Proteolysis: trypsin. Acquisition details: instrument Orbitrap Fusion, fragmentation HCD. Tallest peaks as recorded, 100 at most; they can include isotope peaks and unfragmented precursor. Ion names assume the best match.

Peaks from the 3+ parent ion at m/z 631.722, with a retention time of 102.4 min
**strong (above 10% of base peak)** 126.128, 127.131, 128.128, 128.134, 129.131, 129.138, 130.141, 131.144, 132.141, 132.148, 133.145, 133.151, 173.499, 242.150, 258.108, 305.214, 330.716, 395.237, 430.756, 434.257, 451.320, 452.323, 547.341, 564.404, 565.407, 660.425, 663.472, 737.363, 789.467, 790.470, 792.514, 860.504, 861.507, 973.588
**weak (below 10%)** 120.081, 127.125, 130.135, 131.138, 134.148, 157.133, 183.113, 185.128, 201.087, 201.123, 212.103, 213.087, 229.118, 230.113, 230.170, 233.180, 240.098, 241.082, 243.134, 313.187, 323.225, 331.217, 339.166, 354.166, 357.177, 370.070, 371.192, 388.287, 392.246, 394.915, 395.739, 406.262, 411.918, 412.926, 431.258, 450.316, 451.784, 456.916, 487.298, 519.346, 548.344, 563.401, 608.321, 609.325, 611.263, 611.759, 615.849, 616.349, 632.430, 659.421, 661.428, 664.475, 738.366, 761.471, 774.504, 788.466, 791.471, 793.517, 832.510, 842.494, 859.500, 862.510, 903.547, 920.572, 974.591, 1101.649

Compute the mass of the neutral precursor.
By the relation M = (m/z − 1.00728) × 3, M is 1892.144 Da.

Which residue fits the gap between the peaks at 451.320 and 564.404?
The gap amounts to 113.084; the matching residue is leucine or isoleucine (L/I) at residue mass 113.084.

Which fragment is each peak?
860.50 [b5], 451.32 [y1], 564.40 [y2], 789.47 [b4], 547.34 [b2], 660.43 [b3], 129.14 [reporter ion], 131.14 [reporter ion], 973.59 [b6], 861.51 [b5 13C], 128.13 [reporter ion], 258.11 [internal-QE], 132.15 [reporter ion], 663.47 [y3], 127.13 [reporter ion], 126.13 [reporter ion], 434.26 [b1], 128.13 [reporter ion], 129.13 [reporter ion], 242.15 [internal-LQ], 790.47 [b4 13C], 792.51 [y4], 132.14 [reporter ion], 565.41 [y2 13C], 130.14 [reporter ion], 305.21 [cleaved tag], 452.32 [y1 13C], 133.15 [reporter ion], 133.15 [reporter ion], 131.14 [reporter ion], 451.78 [y5-H2O++], 127.13 [reporter ion], 548.34 [b2 13C], 130.14 [reporter ion], 240.10 [internal-QE-H2O], 134.15 [reporter ion], 974.59 [b6 13C], 661.43 [b3 13C], 157.13 [internal-AL-CO], 230.11 [internal-QE-CO], 201.12 [internal-EV-CO], 243.13 [internal-IE], 920.57 [y5], 357.18 [internal-QEV], 185.13 [internal-AL], 832.51 [a5], 664.48 [y3 13C], 793.52 [y4 13C], 371.19 [internal-LQE], 1101.65 [b7], 903.55 [y5-NH3], 774.50 [y4-H2O], 761.47 [a4], 201.09 [internal-EA], 519.35 [a2], 411.92 [y8+++], 406.26 [a1], 862.51 [b5 13C2], 339.17 [internal-QEV-H2O], 313.19 [internal-ALQ], 842.49 [b5-H2O], 229.12 [internal-EV], 791.47 [b4 13C2]

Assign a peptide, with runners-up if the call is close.
(+304.21)-ELIEALQEVLK(+304.21)
Estimated confidence: secure, 99%